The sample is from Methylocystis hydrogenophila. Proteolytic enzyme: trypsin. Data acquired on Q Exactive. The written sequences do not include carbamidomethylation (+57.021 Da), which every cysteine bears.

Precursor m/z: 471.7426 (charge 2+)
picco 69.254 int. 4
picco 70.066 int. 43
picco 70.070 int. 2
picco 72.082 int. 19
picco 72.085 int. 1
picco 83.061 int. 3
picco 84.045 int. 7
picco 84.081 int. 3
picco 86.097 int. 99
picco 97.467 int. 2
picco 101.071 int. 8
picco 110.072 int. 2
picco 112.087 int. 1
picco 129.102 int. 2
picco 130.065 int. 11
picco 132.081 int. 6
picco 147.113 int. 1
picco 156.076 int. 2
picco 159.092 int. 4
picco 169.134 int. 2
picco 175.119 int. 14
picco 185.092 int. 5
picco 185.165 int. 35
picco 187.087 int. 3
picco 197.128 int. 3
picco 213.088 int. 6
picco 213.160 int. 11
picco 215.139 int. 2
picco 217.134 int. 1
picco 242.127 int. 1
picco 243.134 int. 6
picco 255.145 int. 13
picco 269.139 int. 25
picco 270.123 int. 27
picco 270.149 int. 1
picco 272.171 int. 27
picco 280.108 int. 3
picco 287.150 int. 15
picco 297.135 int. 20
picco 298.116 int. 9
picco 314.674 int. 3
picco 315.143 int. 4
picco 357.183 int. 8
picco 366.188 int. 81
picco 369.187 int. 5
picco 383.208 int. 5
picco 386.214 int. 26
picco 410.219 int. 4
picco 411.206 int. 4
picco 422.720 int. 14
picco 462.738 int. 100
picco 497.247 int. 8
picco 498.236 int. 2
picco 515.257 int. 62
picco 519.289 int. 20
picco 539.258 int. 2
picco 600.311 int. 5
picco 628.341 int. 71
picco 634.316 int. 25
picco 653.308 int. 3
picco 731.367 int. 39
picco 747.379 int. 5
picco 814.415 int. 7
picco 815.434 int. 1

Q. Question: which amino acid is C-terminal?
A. R, arginine.

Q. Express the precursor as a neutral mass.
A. 941.471 Da. Working: subtract the proton mass 1.00728 from the m/z, then multiply by 2.

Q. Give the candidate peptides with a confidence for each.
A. QWIENPR (very high)

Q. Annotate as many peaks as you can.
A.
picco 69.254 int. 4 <unknown>
picco 70.066 int. 43 <imm P>
picco 70.070 int. 2 <unknown>
picco 72.082 int. 19 <unknown>
picco 72.085 int. 1 <unknown>
picco 83.061 int. 3 <unknown>
picco 84.045 int. 7 <imm E-H2O>
picco 84.081 int. 3 <unknown>
picco 86.097 int. 99 <imm L/I>
picco 97.467 int. 2 <unknown>
picco 101.071 int. 8 <a1>
picco 110.072 int. 2 <unknown>
picco 112.087 int. 1 <imm R-NH3>
picco 129.102 int. 2 <unknown>
picco 130.065 int. 11 <unknown>
picco 132.081 int. 6 <unknown>
picco 147.113 int. 1 <unknown>
picco 156.076 int. 2 <unknown>
picco 159.092 int. 4 <imm W>
picco 169.134 int. 2 <unknown>
picco 175.119 int. 14 <y1>
picco 185.092 int. 5 <unknown>
picco 185.165 int. 35 <unknown>
picco 187.087 int. 3 <unknown>
picco 197.128 int. 3 <unknown>
picco 213.088 int. 6 <unknown>
picco 213.160 int. 11 <unknown>
picco 215.139 int. 2 <internal IE-CO>
picco 217.134 int. 1 <unknown>
picco 242.127 int. 1 <unknown>
picco 243.134 int. 6 <internal IE>
picco 255.145 int. 13 <y2-NH3>
picco 269.139 int. 25 <unknown>
picco 270.123 int. 27 <unknown>
picco 270.149 int. 1 <unknown>
picco 272.171 int. 27 <y2>
picco 280.108 int. 3 <unknown>
picco 287.150 int. 15 <a2>
picco 297.135 int. 20 <b2-H2O>
picco 298.116 int. 9 <b2-NH3>
picco 314.674 int. 3 <y5++>
picco 315.143 int. 4 <b2>
picco 357.183 int. 8 <unknown>
picco 366.188 int. 81 <unknown>
picco 369.187 int. 5 <y3-NH3>
picco 383.208 int. 5 <unknown>
picco 386.214 int. 26 <y3>
picco 410.219 int. 4 <b3-H2O>
picco 411.206 int. 4 <b3-NH3>
picco 422.720 int. 14 <unknown>
picco 462.738 int. 100 <parent-H2O++>
picco 497.247 int. 8 <y4-H2O>
picco 498.236 int. 2 <y4-NH3>
picco 515.257 int. 62 <y4>
picco 519.289 int. 20 <unknown>
picco 539.258 int. 2 <b4-H2O>
picco 600.311 int. 5 <unknown>
picco 628.341 int. 71 <y5>
picco 634.316 int. 25 <unknown>
picco 653.308 int. 3 <b5-H2O>
picco 731.367 int. 39 <unknown>
picco 747.379 int. 5 <unknown>
picco 814.415 int. 7 <y6>
picco 815.434 int. 1 <unknown>

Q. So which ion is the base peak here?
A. mz=462.738; ion=parent-H2O++; description=the whole peptide after loss of water

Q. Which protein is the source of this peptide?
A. Methyltransferase (pmtA, A0A9W6GS11, Methylocystis echinoides), residues 18 to 24 (not unique: other genes encoding it, 2).

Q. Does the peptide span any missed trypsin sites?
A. No missed sites.

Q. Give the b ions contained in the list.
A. b2.